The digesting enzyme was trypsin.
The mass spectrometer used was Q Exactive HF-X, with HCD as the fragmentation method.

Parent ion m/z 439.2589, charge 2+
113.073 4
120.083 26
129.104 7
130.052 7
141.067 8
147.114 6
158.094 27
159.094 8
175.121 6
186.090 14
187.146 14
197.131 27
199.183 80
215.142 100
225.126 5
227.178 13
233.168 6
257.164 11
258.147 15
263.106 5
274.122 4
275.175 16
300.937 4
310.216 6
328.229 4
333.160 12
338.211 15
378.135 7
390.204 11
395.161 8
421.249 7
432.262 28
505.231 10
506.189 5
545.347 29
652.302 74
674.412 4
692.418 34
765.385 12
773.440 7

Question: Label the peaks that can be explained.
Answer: {"120.083": "immonium F", "158.094": "a2+", "175.121": "y1+", "186.090": "b2+", "257.164": "y2-NH3+", "258.147": "internal SAV", "333.160": "b3+", "432.262": "y4+", "545.347": "y5+", "674.412": "y6-H2O+", "692.418": "y6+"}

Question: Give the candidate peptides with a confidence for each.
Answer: NAFISAVR
Probability: 90%

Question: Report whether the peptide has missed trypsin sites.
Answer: None were missed.